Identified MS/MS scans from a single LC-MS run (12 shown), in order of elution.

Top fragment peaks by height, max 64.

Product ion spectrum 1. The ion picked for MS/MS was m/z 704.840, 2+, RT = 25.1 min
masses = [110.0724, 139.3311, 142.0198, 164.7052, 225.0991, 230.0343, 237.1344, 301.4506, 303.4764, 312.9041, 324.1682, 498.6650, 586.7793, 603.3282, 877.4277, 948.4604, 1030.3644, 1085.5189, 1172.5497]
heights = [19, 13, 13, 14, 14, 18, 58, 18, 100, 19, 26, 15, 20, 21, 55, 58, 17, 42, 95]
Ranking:
  VHSHAC[+58.0055]IGGTNVR, 90%
Peak annotations: y6 at 603.3282, y8 +C[+58.0055]I at 877.4277, y9 +A at 948.4604, y10 +H at 1085.5189, y11 +S at 1172.5497, y11++ at 586.7793, b2 +VH at 237.1344, b3 +S at 324.1682, int HS at 225.0991, imm H at 110.0724

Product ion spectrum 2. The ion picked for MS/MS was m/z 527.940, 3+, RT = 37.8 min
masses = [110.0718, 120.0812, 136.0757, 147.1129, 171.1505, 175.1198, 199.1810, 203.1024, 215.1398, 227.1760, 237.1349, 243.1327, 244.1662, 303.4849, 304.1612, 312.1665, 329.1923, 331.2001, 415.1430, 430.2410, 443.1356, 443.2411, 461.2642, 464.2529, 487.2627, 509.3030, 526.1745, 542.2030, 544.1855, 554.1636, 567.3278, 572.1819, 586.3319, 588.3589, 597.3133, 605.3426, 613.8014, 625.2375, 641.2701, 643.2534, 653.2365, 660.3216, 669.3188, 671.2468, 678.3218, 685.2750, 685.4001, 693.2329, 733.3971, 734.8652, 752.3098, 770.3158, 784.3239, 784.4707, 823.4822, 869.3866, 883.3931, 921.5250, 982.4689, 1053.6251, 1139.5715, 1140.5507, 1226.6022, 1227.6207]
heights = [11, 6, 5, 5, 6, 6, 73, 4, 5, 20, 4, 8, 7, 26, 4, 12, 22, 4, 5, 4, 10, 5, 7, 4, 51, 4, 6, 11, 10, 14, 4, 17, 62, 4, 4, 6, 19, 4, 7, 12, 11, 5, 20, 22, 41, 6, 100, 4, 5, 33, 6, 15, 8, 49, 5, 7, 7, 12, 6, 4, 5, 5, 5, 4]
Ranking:
  ILESGC[+58.0055]HVVVGTPGR, 90%
Peak annotations: y1 +R at 175.1198, y3 +PG at 329.1923, y4 +T at 430.2410, y5 +G at 487.2627, y6 +V at 586.3319, y7 +V at 685.4001, y8 +V at 784.4707, y9 +H at 921.5250, y9++ at 461.2642, y11 +GC[+58.0055] at 1139.5715, y12 +S at 1226.6022, y12++ at 613.8014, y13++ +E at 678.3218, y14++ +L at 734.8652, b2 +IL at 227.1760, y3-NH3 at 312.1665, y13-H2O++ at 669.3188, a2 at 199.1810, int LE-CO at 215.1398, int HV at 237.1349, int LE at 243.1327, int SGC[+58.0055]H at 443.1356, imm H at 110.0718

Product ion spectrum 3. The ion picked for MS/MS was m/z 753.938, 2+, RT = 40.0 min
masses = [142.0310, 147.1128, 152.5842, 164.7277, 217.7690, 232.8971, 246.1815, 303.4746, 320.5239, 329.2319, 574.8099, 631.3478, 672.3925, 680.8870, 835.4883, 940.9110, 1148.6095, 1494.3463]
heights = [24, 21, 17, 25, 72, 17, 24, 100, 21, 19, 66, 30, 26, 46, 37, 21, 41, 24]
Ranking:
  RIIDLHSPSEIVK, 90%
Taxon: Drosophila melanogaster
Peak annotations: y1 +K at 147.1128, y2 +V at 246.1815, y6 at 672.3925, b7 at 835.4883, b10 +PSE at 1148.6095, b10++ at 574.8099, b11++ +I at 631.3478, b12++ +V at 680.8870

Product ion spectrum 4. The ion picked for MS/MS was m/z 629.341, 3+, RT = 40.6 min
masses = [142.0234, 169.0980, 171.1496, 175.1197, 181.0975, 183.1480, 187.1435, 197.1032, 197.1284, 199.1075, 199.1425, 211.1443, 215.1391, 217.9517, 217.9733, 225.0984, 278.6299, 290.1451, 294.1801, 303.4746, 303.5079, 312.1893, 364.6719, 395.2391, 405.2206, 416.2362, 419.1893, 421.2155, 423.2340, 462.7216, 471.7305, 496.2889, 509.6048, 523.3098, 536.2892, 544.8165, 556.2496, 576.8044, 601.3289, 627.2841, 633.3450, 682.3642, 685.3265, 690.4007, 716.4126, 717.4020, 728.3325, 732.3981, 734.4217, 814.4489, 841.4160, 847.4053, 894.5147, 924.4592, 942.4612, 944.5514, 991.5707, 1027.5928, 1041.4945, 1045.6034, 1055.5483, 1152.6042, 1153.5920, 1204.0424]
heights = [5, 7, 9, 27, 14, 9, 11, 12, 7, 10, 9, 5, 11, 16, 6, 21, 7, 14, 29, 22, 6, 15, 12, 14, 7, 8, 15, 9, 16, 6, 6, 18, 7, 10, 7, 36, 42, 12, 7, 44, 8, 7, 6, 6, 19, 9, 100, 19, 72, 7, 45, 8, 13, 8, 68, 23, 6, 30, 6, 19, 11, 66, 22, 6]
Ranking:
  VVSHPTLPITITAHEDR, 99%
Taxon: Drosophila melanogaster
Peak annotations: y1 +R at 175.1197, y2 +D at 290.1451, y3 +E at 419.1893, y4 +H at 556.2496, y4++ at 278.6299, y5 +A at 627.2841, y6 +T at 728.3325, y6++ at 364.6719, y7 +I at 841.4160, y7++ at 421.2155, y8 +T at 942.4612, y8++ at 471.7305, y9 +I at 1055.5483, y10 +P at 1152.6042, y10++ at 576.8044, y11++ +L at 633.3450, y13++ +PT at 732.3981, b2 +VV at 199.1425, b4 +SH at 423.2340, b7 +PTL at 734.4217, b8++ +P at 416.2362, b9 +I at 944.5514, b10 +T at 1045.6034, b10++ at 523.3098, y8-H2O at 924.4592, y8-H2O++ at 462.7216, b4-H2O at 405.2206, b7-H2O at 716.4126, b10-H2O at 1027.5928, a2 at 171.1496, a4 at 395.2391, int PT-H2O at 181.0975, int LP-CO at 183.1480, int TL-CO at 187.1435, int SH-CO at 197.1032, int TL-H2O at 197.1284, int PT at 199.1075, int LP at 211.1443, int TL at 215.1391, int SH at 225.0984, int PTL-H2O at 294.1801, int PTL at 312.1893

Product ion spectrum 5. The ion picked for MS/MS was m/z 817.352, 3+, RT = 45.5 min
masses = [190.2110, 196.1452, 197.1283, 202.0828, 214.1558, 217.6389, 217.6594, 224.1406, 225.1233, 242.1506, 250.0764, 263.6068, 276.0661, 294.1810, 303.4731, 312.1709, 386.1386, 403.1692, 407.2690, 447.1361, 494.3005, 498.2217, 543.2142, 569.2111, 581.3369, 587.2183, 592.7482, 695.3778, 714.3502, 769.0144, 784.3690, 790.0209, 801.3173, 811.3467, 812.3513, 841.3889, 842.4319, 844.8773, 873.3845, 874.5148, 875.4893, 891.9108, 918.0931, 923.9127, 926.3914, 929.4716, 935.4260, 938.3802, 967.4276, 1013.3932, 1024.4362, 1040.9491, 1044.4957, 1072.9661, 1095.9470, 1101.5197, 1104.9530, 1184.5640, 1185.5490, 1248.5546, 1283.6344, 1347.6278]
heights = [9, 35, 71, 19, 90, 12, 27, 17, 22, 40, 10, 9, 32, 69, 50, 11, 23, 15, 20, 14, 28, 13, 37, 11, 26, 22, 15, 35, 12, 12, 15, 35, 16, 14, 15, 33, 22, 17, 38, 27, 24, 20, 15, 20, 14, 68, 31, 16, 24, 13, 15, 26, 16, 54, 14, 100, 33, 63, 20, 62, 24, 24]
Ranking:
  QLC[+58.0055]NSTGGHM[+15.9949]VM[+15.9949]GDSFNSSLFK, 90%
Taxon: Drosophila melanogaster
Peak annotations: y2 +FK at 294.1810, y3 +L at 407.2690, y4 +S at 494.3005, y5 +S at 581.3369, y6 +N at 695.3778, y7 +F at 842.4319, y8 +S at 929.4716, y9 +D at 1044.4957, y10 +G at 1101.5197, y11 +M[+15.9949] at 1248.5546, y12 +V at 1347.6278, y15++ +GHM[+15.9949] at 844.8773, y16++ +G at 873.3845, y17++ +T at 923.9127, y18++ +S at 967.4276, y19++ +N at 1024.4362, y20++ +C[+58.0055] at 1104.9530, b2 +QL at 242.1506, b3 +C[+58.0055] at 403.1692, y11-CH4SO at 1184.5640, y12-CH4SO at 1283.6344, y16-CH4SO++ at 841.3889, y17-CH4SO++ at 891.9108, y18-CH4SO++ at 935.4260, y20-H2O++ at 1095.9470, b2-H2O at 224.1406, b2-NH3 at 225.1233, b3-NH3 at 386.1386, b5-NH3 at 587.2183, b8-H2O at 801.3173, b9-H2O at 938.3802, b10-H2O++ at 543.2142, b11-H2O++ at 592.7482, b19-H2O++ at 1013.3932, a2 at 214.1558, prec-H2O+++ at 811.3467, int NS at 202.0828, int C[+58.0055]N at 276.0661

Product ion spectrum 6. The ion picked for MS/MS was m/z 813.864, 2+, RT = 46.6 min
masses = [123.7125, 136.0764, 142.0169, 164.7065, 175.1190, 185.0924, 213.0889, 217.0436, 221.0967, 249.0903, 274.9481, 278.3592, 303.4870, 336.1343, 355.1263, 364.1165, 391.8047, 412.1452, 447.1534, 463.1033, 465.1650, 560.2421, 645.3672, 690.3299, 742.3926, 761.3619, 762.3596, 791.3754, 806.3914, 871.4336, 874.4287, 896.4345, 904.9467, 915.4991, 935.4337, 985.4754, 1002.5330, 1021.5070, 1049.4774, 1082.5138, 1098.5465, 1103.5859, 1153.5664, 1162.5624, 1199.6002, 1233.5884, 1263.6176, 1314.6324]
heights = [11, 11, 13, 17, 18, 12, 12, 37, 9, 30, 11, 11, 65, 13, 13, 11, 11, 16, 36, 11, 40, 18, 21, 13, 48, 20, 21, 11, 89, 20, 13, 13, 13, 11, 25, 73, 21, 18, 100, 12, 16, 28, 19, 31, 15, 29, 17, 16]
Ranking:
  M[+15.9949]TDTINEPIM[+15.9949]LC[+58.0055]R, 90%
Taxon: Drosophila melanogaster
Peak annotations: y1 +R at 175.1190, y2 +C[+58.0055] at 336.1343, y6 at 806.3914, y7 +E at 935.4337, y8 +N at 1049.4774, y9 +I at 1162.5624, y10 +T at 1263.6176, b2 +M[+15.9949]T at 249.0903, b3 +D at 364.1165, b4 +T at 465.1650, y6-CH4SO at 742.3926, y7-CH4SO at 871.4336, y8-CH4SO at 985.4754, y11-CH4SO at 1314.6324, b2-CH4SO at 185.0924, b4-H2O at 447.1534, b5-H2O at 560.2421, a2 at 221.0967

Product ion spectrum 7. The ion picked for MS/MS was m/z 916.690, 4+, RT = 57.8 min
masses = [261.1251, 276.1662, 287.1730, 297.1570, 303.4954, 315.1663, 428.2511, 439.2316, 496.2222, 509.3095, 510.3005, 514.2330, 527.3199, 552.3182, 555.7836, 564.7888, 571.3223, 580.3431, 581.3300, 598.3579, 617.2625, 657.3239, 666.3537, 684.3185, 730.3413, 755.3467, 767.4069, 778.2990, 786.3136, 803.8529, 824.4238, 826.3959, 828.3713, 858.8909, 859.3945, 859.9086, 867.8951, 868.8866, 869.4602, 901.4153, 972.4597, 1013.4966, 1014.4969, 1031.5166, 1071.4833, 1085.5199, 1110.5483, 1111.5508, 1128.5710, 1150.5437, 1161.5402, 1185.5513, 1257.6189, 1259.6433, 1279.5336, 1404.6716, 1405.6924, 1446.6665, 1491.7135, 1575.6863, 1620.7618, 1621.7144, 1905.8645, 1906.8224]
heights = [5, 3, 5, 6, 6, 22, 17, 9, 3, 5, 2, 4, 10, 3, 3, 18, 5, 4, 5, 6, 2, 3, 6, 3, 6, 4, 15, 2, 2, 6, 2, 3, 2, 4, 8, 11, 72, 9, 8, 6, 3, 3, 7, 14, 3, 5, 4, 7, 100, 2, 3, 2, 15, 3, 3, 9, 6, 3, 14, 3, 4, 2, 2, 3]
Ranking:
  NSLLVAPM[Oxidation]PTASTAQIM[Oxidation]GNNESFEPYTTNIYTR, 99%
Taxon: Drosophila melanogaster
Peak annotations: y2 +TR at 276.1662, y3 +Y at 439.2316, y4 +I at 552.3182, y5 +N at 666.3537, y6 +T at 767.4069, y8 +YT at 1031.5166, y9 +P at 1128.5710, y9++ at 564.7888, y10 +E at 1257.6189, y11 +F at 1404.6716, y12 +S at 1491.7135, y13 +E at 1620.7618, y14++ +N at 867.8951, y16 +GN at 1905.8645, b3 +NSL at 315.1663, b4 +L at 428.2511, b5 +V at 527.3199, b6 +A at 598.3579, y8-H2O at 1013.4966, y8-NH3 at 1014.4969, y9-H2O at 1110.5483, y9-NH3 at 1111.5508, y9-H2O++ at 555.7836, y14-H2O++ at 858.8909, y14-NH3++ at 859.3945, b3-H2O at 297.1570, b5-H2O at 509.3095, b6-H2O at 580.3431, b6-NH3 at 581.3300, a3 at 287.1730, int IM[Oxidation] at 261.1251, int PM[Oxidation]PTA at 514.2330

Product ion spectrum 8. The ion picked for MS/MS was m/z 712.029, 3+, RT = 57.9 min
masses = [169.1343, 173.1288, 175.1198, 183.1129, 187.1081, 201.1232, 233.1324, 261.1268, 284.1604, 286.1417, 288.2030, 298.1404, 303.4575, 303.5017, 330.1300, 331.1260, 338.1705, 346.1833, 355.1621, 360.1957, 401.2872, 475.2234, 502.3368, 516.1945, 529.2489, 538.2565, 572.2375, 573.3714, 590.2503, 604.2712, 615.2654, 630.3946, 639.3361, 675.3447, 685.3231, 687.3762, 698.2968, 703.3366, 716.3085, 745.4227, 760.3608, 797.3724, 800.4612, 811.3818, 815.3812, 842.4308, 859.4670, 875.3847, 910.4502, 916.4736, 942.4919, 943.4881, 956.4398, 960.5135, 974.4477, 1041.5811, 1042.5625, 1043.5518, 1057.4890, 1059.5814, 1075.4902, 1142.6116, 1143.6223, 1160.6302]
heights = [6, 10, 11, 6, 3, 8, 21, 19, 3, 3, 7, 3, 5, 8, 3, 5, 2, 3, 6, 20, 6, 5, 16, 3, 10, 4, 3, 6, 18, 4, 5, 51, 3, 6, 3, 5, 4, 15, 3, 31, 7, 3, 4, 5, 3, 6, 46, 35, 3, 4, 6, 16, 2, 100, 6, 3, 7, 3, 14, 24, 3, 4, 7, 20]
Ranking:
  M[Oxidation]LVDDIGDVTVTNDGATILR, 99%
Taxon: Drosophila melanogaster
Peak annotations: y1 +R at 175.1198, y2 +L at 288.2030, y3 +I at 401.2872, y4 +T at 502.3368, y5 +A at 573.3714, y6 +G at 630.3946, y7 +D at 745.4227, y8 +N at 859.4670, y9 +T at 960.5135, y10 +V at 1059.5814, y11 +T at 1160.6302, b2 +M[Oxidation]L at 261.1268, b3 +V at 360.1957, b4 +D at 475.2234, b5 +D at 590.2503, b6 +I at 703.3366, b7 +G at 760.3608, b8 +D at 875.3847, b9 +V at 974.4477, b10 +T at 1075.4902, y8-NH3 at 842.4308, y9-H2O at 942.4919, y9-NH3 at 943.4881, y10-H2O at 1041.5811, y10-NH3 at 1042.5625, y11-H2O at 1142.6116, b5-H2O at 572.2375, b6-CH4SO at 639.3361, b6-H2O at 685.3231, b8-CH4SO at 811.3818, b9-CH4SO at 910.4502, b9-H2O at 956.4398, b10-H2O at 1057.4890, a2 at 233.1324, a6 at 675.3447, int VT-CO at 173.1288, int VT-H2O at 183.1129, int VT at 201.1232, int DIG at 286.1417, int VDD at 330.1300, int TND at 331.1260

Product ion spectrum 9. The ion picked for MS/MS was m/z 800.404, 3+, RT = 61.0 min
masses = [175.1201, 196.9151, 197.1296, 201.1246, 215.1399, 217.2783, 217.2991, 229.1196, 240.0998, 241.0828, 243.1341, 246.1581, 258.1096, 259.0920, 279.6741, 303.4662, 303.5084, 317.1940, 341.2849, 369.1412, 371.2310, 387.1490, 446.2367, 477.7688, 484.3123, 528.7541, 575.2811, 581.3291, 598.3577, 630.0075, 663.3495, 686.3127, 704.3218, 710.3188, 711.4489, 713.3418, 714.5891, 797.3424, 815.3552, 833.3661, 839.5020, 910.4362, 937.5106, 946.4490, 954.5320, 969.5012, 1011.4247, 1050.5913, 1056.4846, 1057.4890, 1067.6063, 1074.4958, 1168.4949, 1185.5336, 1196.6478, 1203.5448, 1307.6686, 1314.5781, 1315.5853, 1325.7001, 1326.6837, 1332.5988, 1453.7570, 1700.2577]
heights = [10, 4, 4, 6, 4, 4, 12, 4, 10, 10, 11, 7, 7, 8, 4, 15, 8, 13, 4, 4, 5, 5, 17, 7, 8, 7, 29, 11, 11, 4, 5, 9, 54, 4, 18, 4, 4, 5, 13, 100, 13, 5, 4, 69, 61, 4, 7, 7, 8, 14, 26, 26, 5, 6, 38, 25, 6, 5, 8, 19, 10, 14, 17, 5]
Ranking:
  KLELNIQDLEEQLEEEEAAR, 99%
Peak annotations: y1 +R at 175.1201, y2 +A at 246.1581, y3 +A at 317.1940, y4 +E at 446.2367, y5 +E at 575.2811, y6 +E at 704.3218, y7 +E at 833.3661, y8 +L at 946.4490, y9 +Q at 1074.4958, y10 +E at 1203.5448, y11 +E at 1332.5988, b3 +KLE at 371.2310, b4 +L at 484.3123, b5 +N at 598.3577, b6 +I at 711.4489, b7 +Q at 839.5020, b8 +D at 954.5320, b8++ at 477.7688, b9 +L at 1067.6063, b10 +E at 1196.6478, b11 +E at 1325.7001, b11++ at 663.3495, b12 +Q at 1453.7570, y6-H2O at 686.3127, y7-H2O at 815.3552, y9-H2O at 1056.4846, y9-NH3 at 1057.4890, y9-H2O++ at 528.7541, y10-H2O at 1185.5336, y11-H2O at 1314.5781, y11-NH3 at 1315.5853, b5-NH3 at 581.3291, b8-NH3 at 937.5106, b9-NH3 at 1050.5913, b11-H2O at 1307.6686, int DL-CO at 201.1246, int LE-CO at 215.1399, int DL at 229.1196, int EQ-H2O at 240.0998, int EE-H2O at 241.0828, int LE at 243.1341, int EQ at 258.1096, int EE at 259.0920, int EEQ-H2O at 369.1412, int EEQ at 387.1490

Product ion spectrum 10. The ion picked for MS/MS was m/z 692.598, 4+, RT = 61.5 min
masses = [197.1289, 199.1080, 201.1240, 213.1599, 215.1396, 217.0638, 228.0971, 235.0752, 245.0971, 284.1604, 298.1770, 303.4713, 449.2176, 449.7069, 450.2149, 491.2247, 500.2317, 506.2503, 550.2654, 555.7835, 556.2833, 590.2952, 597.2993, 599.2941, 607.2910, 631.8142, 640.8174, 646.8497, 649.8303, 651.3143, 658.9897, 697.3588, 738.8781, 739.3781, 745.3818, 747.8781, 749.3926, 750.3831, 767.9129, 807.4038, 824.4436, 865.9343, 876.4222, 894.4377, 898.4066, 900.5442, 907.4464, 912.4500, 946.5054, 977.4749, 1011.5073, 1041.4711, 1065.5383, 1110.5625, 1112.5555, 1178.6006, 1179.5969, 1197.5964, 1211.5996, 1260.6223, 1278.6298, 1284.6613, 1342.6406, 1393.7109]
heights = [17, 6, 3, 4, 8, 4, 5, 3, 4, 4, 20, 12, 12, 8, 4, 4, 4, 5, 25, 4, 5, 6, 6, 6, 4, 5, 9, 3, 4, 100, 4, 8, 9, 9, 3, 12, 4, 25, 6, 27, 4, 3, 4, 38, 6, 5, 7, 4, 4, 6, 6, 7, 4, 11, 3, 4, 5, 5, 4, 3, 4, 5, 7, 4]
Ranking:
  LTTPTYGDLNHLVSLTM[+15.9949]SGVTTC[+58.0055]LR, 90%
Peak annotations: y3 +C[+58.0055]LR at 449.2176, y4 +T at 550.2654, y5 +T at 651.3143, y6 +V at 750.3831, y7 +G at 807.4038, y8 +S at 894.4377, y9 +M[+15.9949] at 1041.4711, y12 +SLT at 1342.6406, b2 +LT at 215.1396, b11++ at 607.2910, y8-H2O at 876.4222, y9-CH4SO at 977.4749, y12-CH4SO at 1278.6298, b2-H2O at 197.1289, b3-H2O at 298.1770, b14-H2O++ at 747.8781, int TP at 199.1080, int SL at 201.1240, int LV at 213.1599, int M[+15.9949]S-H2O at 217.0638, int M[+15.9949]S at 235.0752

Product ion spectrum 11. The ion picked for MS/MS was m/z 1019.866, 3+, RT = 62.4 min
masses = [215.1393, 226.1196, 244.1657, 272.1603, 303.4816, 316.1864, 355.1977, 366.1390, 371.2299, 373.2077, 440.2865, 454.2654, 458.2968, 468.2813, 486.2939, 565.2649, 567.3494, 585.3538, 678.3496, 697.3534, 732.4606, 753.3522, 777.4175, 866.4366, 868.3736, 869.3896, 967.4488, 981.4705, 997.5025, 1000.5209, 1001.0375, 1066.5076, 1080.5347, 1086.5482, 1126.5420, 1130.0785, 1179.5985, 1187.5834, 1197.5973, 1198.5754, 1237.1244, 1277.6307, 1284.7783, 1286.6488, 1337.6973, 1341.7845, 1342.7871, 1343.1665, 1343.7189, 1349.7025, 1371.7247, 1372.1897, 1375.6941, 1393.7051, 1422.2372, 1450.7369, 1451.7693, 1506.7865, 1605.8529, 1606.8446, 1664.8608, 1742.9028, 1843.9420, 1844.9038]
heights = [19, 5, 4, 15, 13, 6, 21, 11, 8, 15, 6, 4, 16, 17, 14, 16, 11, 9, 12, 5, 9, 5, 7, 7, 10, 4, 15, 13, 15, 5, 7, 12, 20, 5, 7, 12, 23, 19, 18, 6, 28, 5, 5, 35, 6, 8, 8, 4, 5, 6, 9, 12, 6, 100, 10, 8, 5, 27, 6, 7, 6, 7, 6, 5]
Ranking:
  TLTGIVVDSGDGVTHVIPVAEGYVIGSC[+58.0055]IK, 90%
Taxon: Drosophila melanogaster
Peak annotations: y5 at 565.2649, y6 +I at 678.3496, y7 +V at 777.4175, y9 +GY at 997.5025, y10 +E at 1126.5420, y11 +A at 1197.5973, y13 +PV at 1393.7051, y13++ at 697.3534, y14 +I at 1506.7865, y15 +V at 1605.8529, y16 +H at 1742.9028, y17 +T at 1843.9420, y19++ +GV at 1000.5209, y21++ +GD at 1086.5482, y22++ +S at 1130.0785, y23++ +D at 1187.5834, y24++ +V at 1237.1244, y25++ +V at 1286.6488, y28++ +TGI at 1422.2372, b2 +TL at 215.1393, b3 +T at 316.1864, b4 +G at 373.2077, b5 +I at 486.2939, b6 +V at 585.3538, y13-H2O at 1375.6941, y25-H2O++ at 1277.6307, b4-H2O at 355.1977, b5-H2O at 468.2813, b6-H2O at 567.3494, a5 at 458.2968, int LTG at 272.1603, int TGIV at 371.2299, y15 M+1 at 1606.8446

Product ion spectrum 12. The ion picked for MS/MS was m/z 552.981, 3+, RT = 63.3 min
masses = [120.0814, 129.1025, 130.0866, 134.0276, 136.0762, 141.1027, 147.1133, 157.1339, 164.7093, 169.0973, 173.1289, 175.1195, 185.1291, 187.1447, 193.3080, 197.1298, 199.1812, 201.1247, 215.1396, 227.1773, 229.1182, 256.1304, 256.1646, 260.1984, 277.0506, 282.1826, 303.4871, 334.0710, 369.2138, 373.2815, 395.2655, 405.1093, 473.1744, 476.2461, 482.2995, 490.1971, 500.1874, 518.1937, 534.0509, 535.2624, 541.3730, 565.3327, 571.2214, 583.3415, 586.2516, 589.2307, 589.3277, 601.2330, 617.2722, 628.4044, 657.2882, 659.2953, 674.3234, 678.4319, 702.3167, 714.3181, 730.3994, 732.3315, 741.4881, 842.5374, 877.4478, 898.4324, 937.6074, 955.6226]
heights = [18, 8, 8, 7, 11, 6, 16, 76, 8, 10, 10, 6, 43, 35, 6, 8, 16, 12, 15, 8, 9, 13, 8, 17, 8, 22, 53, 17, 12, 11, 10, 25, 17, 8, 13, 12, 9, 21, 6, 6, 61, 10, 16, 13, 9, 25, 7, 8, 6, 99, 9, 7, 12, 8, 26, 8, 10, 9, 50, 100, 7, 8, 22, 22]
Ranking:
  ALAGC[+58.0055]DLLTISPALLK, 90%
Taxon: Drosophila melanogaster
Peak annotations: y1 +K at 147.1133, y2 +L at 260.1984, y3 +L at 373.2815, y3++ at 187.1447, y5 +PA at 541.3730, y6 +S at 628.4044, y7 +I at 741.4881, y8 +T at 842.5374, y9 +L at 955.6226, b2 +AL at 185.1291, b3 +A at 256.1646, b6 +GC[+58.0055]D at 589.2307, b7 +L at 702.3167, y1-H2O at 129.1025, y1-NH3 at 130.0866, y9-H2O at 937.6074, b6-H2O at 571.2214, b9-H2O at 898.4324, a2 at 157.1339, a7 at 674.3234, int PA-CO at 141.1027, int PA at 169.0973, int IS-CO at 173.1289, int LT-H2O at 197.1298, int LL-CO at 199.1812, int IS at 201.1247, int LT at 215.1396, int LL at 227.1773, int DL at 229.1182, int SPA at 256.1304, int C[+58.0055]D at 277.0506, int PAL at 282.1826, int GC[+58.0055]D at 334.0710, int ISPA at 369.2138, int PALL at 395.2655, int AGC[+58.0055]D at 405.1093

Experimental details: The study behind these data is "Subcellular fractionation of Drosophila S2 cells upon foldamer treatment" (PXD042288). The sample was prepared from Drosophila melanogaster. Cells were separated with a subcellular protein fractionation kit with an adapted MNase step, then digested by iST with SP3. Peptides were run on nanoLC C18 with a 50-min gradient and DDA on a Q Exactive HF or Orbitrap Exploris 480. Experimental condition: material: cultured cells; medium: Schneider's Drosophila medium; time: 48 h. The protein sample was treated with trypsin for digestion. Tandem mass spectra were obtained on Q Exactive HF by means of HCD fragmentation.